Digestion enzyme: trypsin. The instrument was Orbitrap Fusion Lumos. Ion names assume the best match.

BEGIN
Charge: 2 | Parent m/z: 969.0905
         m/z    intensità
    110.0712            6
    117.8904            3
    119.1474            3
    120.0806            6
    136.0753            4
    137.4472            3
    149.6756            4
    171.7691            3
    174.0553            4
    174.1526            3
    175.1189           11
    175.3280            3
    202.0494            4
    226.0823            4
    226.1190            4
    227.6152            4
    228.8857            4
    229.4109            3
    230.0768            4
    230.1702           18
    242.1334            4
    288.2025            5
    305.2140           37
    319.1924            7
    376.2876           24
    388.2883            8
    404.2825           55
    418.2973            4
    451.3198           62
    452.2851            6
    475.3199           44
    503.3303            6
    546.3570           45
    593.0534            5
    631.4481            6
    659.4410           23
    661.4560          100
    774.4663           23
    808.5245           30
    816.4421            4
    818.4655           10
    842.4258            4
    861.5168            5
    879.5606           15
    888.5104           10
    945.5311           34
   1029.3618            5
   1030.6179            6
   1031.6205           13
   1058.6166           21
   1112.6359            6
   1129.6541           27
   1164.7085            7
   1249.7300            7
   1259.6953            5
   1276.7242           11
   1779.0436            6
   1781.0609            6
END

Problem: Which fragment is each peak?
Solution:
- F immonium, 120.0806
- DN internal, 230.0768
- cleaved tag, 305.2140
- a1+, 376.2876
- b1+, 404.2825
- y1+, 451.3198
- b2+, 475.3199
- b3+, 546.3570
- a4+, 631.4481
- b4+, 659.4410
- y3+, 661.4560
- b5+, 774.4663
- y4+, 808.5245
- y5+, 879.5606
- b6+, 888.5104
- b7+, 945.5311
- a8+, 1030.6179
- b8+, 1058.6166
- b9-NH3+, 1112.6359
- b9+, 1129.6541
- b10-NH3+, 1259.6953
- b10+, 1276.7242

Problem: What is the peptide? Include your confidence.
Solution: {"[TMTpro]-VAAIDNGLAFPLK[TMTpro]": "confident, 99%"}

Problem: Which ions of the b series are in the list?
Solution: b1, b2, b3, b4, b5, b6, b7, b8, b9 and b10.